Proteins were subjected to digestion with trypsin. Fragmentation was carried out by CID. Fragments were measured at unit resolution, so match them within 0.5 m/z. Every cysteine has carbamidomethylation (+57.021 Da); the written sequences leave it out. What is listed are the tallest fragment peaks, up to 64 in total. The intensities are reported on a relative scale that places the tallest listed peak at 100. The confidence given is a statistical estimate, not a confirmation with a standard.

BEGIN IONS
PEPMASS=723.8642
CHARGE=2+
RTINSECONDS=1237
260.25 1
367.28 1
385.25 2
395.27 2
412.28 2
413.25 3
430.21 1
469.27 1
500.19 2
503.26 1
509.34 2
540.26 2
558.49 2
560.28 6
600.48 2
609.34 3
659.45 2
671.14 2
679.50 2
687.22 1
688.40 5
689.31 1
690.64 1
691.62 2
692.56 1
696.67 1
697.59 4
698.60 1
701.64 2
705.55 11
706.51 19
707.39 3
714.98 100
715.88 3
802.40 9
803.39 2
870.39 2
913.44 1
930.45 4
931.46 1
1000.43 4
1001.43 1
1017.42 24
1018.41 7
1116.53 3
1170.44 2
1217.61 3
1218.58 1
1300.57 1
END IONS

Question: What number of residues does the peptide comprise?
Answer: The peptide is 13 residues long.

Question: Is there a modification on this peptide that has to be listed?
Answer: The answer is no.

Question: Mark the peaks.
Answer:
ion	m/z
precursor-H2O²⁺	714.98
y9	1017.42
y7	802.40
y9 13C	1018.41
y5	560.28
y6	688.40
y8	930.45
y9-NH3	1000.43
b4-NH3	413.25
y11	1217.61
y11²⁺	609.34
y10	1116.53
b8-NH3	870.39
y11-H2O²⁺	600.48
b11-NH3	1170.44
b4-H2O	412.28
y7 13C	803.39
y6 13C	689.31
y4	503.26
y11 13C	1218.58
y9-NH3 13C	1001.43
y8 13C	931.46

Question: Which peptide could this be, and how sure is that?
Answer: QTTVSQNQGNELK
How sure: confident, 99%
Other possibilities: none close

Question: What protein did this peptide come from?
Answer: Mitochondria-eating protein C-terminal domain-containing protein (A0A8W8KQ74), residues 204 to 216.

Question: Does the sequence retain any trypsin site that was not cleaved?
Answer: It has none.